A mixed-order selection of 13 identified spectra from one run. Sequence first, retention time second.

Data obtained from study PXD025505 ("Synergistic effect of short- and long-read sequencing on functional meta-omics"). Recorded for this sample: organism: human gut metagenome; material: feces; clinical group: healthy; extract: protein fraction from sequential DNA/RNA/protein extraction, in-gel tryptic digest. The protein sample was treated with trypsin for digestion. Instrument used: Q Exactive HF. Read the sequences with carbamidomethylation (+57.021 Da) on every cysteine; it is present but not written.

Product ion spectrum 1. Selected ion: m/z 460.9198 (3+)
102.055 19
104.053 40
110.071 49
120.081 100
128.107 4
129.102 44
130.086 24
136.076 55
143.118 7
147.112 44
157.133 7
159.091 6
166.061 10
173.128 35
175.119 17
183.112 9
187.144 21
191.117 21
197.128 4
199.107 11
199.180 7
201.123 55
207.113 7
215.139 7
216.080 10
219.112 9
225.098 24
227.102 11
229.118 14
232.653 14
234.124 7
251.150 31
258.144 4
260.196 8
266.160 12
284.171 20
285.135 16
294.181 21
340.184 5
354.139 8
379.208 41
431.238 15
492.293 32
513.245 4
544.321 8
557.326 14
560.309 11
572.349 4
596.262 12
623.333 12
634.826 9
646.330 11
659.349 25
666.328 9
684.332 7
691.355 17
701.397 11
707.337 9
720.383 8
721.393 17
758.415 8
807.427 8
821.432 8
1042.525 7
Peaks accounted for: y1+ = 147.112; y2+ = 284.171; y3+ = 431.238; y4+ = 544.321; y5+ = 659.349; y6+ = 758.415; b2+ = 251.150; b3+ = 379.208; b4+ = 492.293; b5+ = 623.333; y1-H2O+ = 129.102; y1-NH3+ = 130.086; y2-H2O+ = 266.160; int(DIFH) = 513.245; imm(M) = 104.053; imm(H) = 110.071; imm(F) = 120.081
Peptide matches:
1. LHQIMVDIFHK [almost certain, 99%]
Retention time: 52.0 min

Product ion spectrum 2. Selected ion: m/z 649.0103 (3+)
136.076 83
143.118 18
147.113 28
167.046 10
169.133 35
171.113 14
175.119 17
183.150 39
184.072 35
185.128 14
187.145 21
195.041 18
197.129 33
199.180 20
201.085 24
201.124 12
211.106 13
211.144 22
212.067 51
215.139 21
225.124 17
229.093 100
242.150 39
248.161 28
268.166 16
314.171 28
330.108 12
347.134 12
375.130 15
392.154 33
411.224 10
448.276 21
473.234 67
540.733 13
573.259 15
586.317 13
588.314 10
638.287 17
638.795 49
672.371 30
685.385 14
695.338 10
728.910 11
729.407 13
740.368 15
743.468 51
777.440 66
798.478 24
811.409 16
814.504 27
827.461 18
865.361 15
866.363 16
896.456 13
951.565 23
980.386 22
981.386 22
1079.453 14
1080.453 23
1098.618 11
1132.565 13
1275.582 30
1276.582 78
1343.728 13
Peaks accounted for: y1+ = 147.113; y2+ = 248.161; y4+ = 448.276; y7+ = 743.468; y8+ = 814.504; y9+ = 951.565; y10+ = 1098.618; y13+ = 1343.728; y13++ = 672.371; y14++ = 728.910; y15++ = 777.440; b2+ = 229.093; b3+ = 392.154; b2-NH3+ = 212.067; b3-NH3+ = 375.130; b14-H2O++ = 740.368; int(PIG) = 268.166; imm(Y) = 136.076; y14++ isotope = 729.407
Peptide matches:
1. NNYPIGSTFHAPVVSLTK [almost certain, 99%]
Retention time: 62.9 min

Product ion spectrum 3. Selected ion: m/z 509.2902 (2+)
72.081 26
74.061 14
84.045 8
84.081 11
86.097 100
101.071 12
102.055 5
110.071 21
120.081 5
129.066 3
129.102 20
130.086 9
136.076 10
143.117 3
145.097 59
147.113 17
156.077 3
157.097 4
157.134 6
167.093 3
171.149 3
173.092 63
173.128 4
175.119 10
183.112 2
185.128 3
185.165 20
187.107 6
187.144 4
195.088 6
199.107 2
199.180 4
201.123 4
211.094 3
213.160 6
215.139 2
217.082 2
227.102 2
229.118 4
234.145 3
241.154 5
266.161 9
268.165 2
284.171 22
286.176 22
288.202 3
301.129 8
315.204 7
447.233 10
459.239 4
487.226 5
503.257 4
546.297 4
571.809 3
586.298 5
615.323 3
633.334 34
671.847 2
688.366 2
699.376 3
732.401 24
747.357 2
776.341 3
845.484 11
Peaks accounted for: y1+ = 147.113; y2+ = 284.171; y3+ = 447.233; y4+ = 546.297; y5+ = 633.334; y6+ = 732.401; y7+ = 845.484; b2+ = 173.092; b3+ = 286.176; y1-H2O+ = 129.102; y1-NH3+ = 130.086; y2-H2O+ = 266.161; y5-H2O+ = 615.323; b3-H2O+ = 268.165; a1+ = 74.061; a2+ = 145.097; int(AL-CO) = 157.134; int(AL) = 185.128; int(LV-CO) = 185.165; int(VS) = 187.107; int(LV) = 213.160; int(YH) = 301.129; int(SVYH) = 487.226; imm(V) = 72.081; imm(K-NH3) = 84.081; imm(L/I) = 86.097; imm(H) = 110.071; imm(Y) = 136.076
Peptide matches:
1. TALVSVYHK [almost certain, 99%]
Retention time: 26.6 min

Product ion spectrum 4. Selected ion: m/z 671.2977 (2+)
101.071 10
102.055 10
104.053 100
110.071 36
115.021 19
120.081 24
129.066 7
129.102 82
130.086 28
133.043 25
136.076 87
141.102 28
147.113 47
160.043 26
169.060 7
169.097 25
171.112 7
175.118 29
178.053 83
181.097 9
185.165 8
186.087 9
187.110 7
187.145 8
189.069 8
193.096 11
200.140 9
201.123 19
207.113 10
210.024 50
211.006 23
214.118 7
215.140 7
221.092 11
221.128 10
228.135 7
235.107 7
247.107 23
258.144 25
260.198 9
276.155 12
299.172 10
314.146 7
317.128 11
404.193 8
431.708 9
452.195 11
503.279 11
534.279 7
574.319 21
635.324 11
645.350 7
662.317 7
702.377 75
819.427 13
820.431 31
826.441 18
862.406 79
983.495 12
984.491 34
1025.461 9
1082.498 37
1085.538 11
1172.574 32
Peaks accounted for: y1+ = 147.113; y2+ = 276.155; y4+ = 503.279; y5+ = 574.319; y6+ = 645.350; y7+ = 702.377; y8+ = 862.406; y8++ = 431.708; y9+ = 1025.461; y10+ = 1082.498; b2+ = 129.066; b4+ = 317.128; y1-H2O+ = 129.102; y1-NH3+ = 130.086; y2-H2O+ = 258.144; a2+ = 101.071; int(ANI) = 299.172; int(GAAN) = 314.146; imm(E) = 102.055; imm(M) = 104.053; imm(C(cam)) = 133.043; imm(Y) = 136.076
Peptide matches:
1. AGMGYCGAANIEK [almost certain, 99%]
Retention time: 35.6 min

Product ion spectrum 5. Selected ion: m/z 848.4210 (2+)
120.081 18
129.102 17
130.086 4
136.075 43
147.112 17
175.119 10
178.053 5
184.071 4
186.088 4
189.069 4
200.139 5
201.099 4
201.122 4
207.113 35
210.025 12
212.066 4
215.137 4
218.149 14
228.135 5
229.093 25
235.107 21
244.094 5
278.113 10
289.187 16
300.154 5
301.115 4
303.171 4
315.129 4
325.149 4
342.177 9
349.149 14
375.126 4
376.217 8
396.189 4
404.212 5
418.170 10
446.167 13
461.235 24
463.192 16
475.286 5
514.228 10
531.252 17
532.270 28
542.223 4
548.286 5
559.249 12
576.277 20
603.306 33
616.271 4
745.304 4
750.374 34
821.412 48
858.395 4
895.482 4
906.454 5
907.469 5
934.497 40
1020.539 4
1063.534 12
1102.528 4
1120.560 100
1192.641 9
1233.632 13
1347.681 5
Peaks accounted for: y1+ = 147.112; y2+ = 218.149; y3+ = 289.187; y4+ = 404.212; y5+ = 461.235; y6+ = 532.270; y7+ = 603.306; y8+ = 750.374; y9+ = 821.412; y10+ = 934.497; y11+ = 1063.534; y12+ = 1120.560; y13+ = 1233.632; y14+ = 1347.681; b2+ = 235.107; b3+ = 349.149; b4+ = 463.192; b5+ = 576.277; y1-H2O+ = 129.102; y1-NH3+ = 130.086; y2-H2O+ = 200.139; y2-NH3+ = 201.122; b4-NH3+ = 446.167; b5-NH3+ = 559.249; b6-NH3+ = 616.271; b7-NH3+ = 745.304; b8-NH3+ = 858.395; a2+ = 207.113; int(NN-CO) = 201.099; int(NL) = 228.135; int(NN) = 229.093; int(AGD) = 244.094; int(YN) = 278.113; int(LGE) = 300.154; int(AAGD) = 315.129; int(NNL) = 342.177; imm(F) = 120.081; imm(Y) = 136.075
Peptide matches:
1. AYNNLGELAFAAGDAAK [almost certain, 99%]
Retention time: 71.8 min

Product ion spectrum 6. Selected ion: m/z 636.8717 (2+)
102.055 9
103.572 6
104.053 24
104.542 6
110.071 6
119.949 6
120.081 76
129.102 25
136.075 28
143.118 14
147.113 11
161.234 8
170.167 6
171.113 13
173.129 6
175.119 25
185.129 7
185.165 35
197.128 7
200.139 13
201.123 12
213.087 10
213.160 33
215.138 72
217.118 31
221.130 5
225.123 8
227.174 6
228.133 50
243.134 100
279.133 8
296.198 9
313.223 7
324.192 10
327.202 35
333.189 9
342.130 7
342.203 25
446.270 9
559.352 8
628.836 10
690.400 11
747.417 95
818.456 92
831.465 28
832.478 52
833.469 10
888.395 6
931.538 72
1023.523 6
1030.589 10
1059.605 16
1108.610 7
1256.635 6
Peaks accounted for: y1+ = 175.119; y3+ = 333.189; y4+ = 446.270; y5+ = 559.352; y6+ = 690.400; y7+ = 747.417; y8+ = 818.456; y9+ = 931.538; y10+ = 1030.589; b2+ = 243.134; b3+ = 342.203; b2-H2O+ = 225.123; b3-H2O+ = 324.192; a1+ = 102.055; a2+ = 215.138; int(LA) = 185.129; int(LV-CO) = 185.165; int(LV) = 213.160; int(LL) = 227.174; imm(M) = 104.053
Peptide matches:
1. ELVLAGMLLASR [almost certain, 99%]
Retention time: 88.8 min

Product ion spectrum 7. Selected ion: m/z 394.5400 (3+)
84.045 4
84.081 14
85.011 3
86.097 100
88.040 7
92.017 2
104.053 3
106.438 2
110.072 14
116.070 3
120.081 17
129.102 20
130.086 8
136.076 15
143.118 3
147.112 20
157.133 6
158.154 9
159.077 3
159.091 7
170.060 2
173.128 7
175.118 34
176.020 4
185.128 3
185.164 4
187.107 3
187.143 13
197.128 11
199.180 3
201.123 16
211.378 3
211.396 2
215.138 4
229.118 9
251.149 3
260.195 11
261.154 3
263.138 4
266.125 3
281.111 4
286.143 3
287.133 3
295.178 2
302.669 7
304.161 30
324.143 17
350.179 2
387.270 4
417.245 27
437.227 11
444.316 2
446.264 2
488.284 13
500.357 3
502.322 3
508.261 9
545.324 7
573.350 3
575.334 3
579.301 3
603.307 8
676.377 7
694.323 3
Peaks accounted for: y1+ = 175.118; y2+ = 304.161; y3+ = 417.245; y4+ = 488.284; y5+ = 603.307; b2+ = 324.143; b3+ = 437.227; b4+ = 508.261; b5+ = 579.301; b6+ = 694.323; y2-NH3+ = 287.133; int(IA-CO) = 157.133; int(IA) = 185.128; int(HI) = 251.149; imm(E-H2O) = 84.045; imm(L/I) = 86.097; imm(D) = 88.040; imm(H) = 110.072; imm(W) = 159.091
Peptide matches:
1. WHIAADALER [almost certain, 99%]
Retention time: 47.4 min

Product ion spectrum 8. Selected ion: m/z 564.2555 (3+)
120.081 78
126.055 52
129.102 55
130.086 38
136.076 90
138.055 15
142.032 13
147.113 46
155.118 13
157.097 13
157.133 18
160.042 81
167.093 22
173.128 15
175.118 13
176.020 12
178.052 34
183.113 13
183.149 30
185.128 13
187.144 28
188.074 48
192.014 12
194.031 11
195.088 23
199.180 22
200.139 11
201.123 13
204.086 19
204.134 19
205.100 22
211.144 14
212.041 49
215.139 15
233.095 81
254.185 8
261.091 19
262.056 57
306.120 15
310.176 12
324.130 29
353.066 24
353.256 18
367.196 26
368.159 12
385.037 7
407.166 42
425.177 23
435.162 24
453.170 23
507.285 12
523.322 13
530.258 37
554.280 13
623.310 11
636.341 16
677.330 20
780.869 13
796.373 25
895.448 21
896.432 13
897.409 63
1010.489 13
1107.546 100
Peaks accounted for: y1+ = 147.113; y2+ = 310.176; y3+ = 367.196; y4+ = 530.258; y5+ = 677.330; y7+ = 897.409; y8+ = 1010.489; y9+ = 1107.546; y9++ = 554.280; b2+ = 261.091; y1-H2O+ = 129.102; y1-NH3+ = 130.086; a2+ = 233.095; int(EGH-H2O) = 306.120; int(EGH) = 324.130; int(GYF) = 368.159; int(EEGH) = 453.170; imm(F) = 120.081; imm(Y) = 136.076
Peptide matches:
1. MEEGHPIGYFYGYK [almost certain, 99%]
Retention time: 53.3 min

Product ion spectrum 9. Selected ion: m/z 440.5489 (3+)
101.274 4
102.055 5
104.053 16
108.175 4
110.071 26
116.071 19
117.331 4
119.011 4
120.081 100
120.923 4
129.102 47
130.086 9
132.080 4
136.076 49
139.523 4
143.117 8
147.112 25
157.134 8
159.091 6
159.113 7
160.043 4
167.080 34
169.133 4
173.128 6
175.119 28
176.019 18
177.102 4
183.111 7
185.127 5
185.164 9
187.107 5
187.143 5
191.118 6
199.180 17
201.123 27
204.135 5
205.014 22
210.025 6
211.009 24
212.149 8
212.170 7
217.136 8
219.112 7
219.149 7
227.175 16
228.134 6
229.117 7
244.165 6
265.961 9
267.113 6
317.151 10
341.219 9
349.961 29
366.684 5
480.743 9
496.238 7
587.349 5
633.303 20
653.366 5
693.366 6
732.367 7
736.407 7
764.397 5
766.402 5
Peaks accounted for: y1+ = 147.112; y2+ = 204.135; y4+ = 496.238; y5+ = 633.303; y5++ = 317.151; y6+ = 732.367; y6++ = 366.684; y8++ = 480.743; y1-H2O+ = 129.102; y1-NH3+ = 130.086; y2-NH3+ = 187.107; a1+ = 102.055; imm(M) = 104.053; imm(H) = 110.071; imm(Y) = 136.076
Peptide matches:
1. EMVDIVHEYGK [almost certain, 99%]
Retention time: 46.9 min

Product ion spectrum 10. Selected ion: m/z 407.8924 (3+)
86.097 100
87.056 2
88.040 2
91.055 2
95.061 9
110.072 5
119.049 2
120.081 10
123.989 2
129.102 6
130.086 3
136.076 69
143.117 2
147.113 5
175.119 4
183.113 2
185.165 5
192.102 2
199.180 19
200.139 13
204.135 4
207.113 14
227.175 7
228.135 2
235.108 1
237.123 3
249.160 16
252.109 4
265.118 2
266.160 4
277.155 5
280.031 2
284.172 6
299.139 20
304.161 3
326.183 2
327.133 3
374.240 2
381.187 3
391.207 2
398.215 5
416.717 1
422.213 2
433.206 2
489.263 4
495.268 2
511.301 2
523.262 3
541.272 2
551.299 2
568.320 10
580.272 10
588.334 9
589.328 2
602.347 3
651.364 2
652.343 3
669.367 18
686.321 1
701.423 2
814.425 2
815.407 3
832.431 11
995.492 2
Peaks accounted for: y1+ = 147.113; y2+ = 284.172; y3+ = 398.215; y4+ = 511.301; y5+ = 568.320; y6+ = 669.367; y7+ = 832.431; y7++ = 416.717; y8+ = 995.492; b2+ = 227.175; y1-H2O+ = 129.102; y1-NH3+ = 130.086; y2-H2O+ = 266.160; y3-NH3+ = 381.187; y6-NH3+ = 652.343; y6-H2O++ = 326.183; y7-H2O+ = 814.425; y7-NH3+ = 815.407; a2+ = 199.180; int(IN-CO) = 200.139; int(IN) = 228.135; int(YT-CO) = 237.123; int(LY-CO) = 249.160; int(NH) = 252.109; int(YT) = 265.118; int(LY) = 277.155; int(YY-CO) = 299.139; int(YY) = 327.133; int(GINH) = 422.213; imm(L/I) = 86.097; imm(N) = 87.056; imm(H) = 110.072; imm(Y) = 136.076
Peptide matches:
1. ILYYTGINHK [almost certain, 99%]
Retention time: 36.2 min

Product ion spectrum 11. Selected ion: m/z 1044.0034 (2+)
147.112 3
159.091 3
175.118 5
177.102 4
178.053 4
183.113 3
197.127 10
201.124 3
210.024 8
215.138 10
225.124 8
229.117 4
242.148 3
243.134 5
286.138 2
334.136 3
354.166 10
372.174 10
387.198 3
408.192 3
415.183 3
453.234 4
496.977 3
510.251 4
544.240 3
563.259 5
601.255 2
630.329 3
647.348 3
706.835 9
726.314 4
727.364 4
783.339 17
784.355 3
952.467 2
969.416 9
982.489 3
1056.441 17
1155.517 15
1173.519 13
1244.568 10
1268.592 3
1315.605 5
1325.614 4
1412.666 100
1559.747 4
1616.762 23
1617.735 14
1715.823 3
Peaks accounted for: y1+ = 175.118; y5+ = 727.364; y9+ = 1173.519; y10+ = 1244.568; y11+ = 1315.605; y12+ = 1412.666; y12++ = 706.835; y13+ = 1559.747; y14+ = 1616.762; y15+ = 1715.823; b2+ = 243.134; b3+ = 372.174; y9-H2O+ = 1155.517; b2-H2O+ = 225.124; b3-H2O+ = 354.166; b4-H2O+ = 453.234; b5-H2O+ = 510.251; a2+ = 215.138; int(EV-CO) = 201.124; int(EV) = 229.117; int(EVG) = 286.138; int(FPAA) = 387.198
Peptide matches:
1. EIEVGFPAASETEYEFLR [almost certain, 99%]
Retention time: 91.2 min

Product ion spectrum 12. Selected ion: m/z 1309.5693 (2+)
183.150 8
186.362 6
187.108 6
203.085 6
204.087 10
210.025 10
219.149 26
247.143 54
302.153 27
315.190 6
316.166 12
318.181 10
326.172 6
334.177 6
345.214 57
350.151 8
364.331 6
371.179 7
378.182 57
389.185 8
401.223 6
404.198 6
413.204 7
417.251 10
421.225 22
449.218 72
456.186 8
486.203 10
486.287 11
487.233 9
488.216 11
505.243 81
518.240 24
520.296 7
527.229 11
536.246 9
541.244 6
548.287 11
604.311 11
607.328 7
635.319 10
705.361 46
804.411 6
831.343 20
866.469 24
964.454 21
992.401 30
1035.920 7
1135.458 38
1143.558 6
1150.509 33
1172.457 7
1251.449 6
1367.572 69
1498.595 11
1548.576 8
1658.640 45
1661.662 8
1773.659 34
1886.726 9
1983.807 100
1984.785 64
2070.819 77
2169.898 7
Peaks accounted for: y3+ = 345.214; y4+ = 505.243; y5+ = 604.311; y6+ = 705.361; y7+ = 804.411; y8+ = 964.454; y10+ = 1150.509; y12+ = 1367.572; y13+ = 1498.595; y14+ = 1658.640; y15+ = 1773.659; y16+ = 1886.726; y17+ = 1983.807; y17++ = 992.401; y18+ = 2070.819; y18++ = 1035.920; y19+ = 2169.898; b2+ = 247.143; b3+ = 378.182; b4+ = 449.218; b5+ = 548.287; b6+ = 635.319; y4-H2O+ = 487.233; y4-NH3+ = 488.216; a2+ = 219.149; a4+ = 421.225; a5+ = 520.296; a6+ = 607.328; int(VS) = 187.108; int(MA) = 203.085; int(VMA) = 302.153; int(PLD) = 326.172; int(MAVS) = 389.185; int(VMAV) = 401.223; int(SPLD) = 413.204
Peptide matches:
1. FVMAVSPLDCMGCGECVTVCPTK [almost certain, 99%]
Retention time: 83.1 min

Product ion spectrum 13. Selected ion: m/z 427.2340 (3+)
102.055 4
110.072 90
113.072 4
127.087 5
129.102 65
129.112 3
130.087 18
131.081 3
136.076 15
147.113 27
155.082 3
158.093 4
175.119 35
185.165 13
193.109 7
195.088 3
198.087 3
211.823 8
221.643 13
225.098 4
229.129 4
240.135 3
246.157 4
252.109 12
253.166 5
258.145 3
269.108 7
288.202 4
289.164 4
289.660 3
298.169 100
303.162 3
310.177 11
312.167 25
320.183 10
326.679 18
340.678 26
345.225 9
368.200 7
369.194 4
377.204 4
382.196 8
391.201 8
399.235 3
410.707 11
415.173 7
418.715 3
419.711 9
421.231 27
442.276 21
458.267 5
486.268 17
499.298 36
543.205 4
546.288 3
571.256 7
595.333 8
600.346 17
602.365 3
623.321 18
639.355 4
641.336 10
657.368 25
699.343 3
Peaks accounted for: y1+ = 175.119; y2+ = 246.157; y3+ = 345.225; y4+ = 442.276; y4++ = 221.643; y5+ = 499.298; y6+ = 600.346; y7+ = 657.368; b3+ = 399.235; b4+ = 486.268; b5+ = 623.321; b5++ = 312.167; b6++ = 340.678; b7++ = 391.201; b8++ = 419.711; y1-NH3+ = 158.093; y2-NH3+ = 229.129; y7-H2O+ = 639.355; y7-H2O++ = 320.183; b2-NH3+ = 253.166; b2-NH3++ = 127.087; b5-H2O++ = 303.162; b7-H2O++ = 382.196; b8-H2O++ = 410.707; a5+ = 595.333; parent-H2O+++ = 421.231; int(GP) = 155.082; int(HG) = 195.088; int(SH) = 225.098; imm(E) = 102.055; imm(H) = 110.072; imm(R) = 129.112
Peptide matches:
1. LRESHGTGPVAR [almost certain, 99%]
Retention time: 12.9 min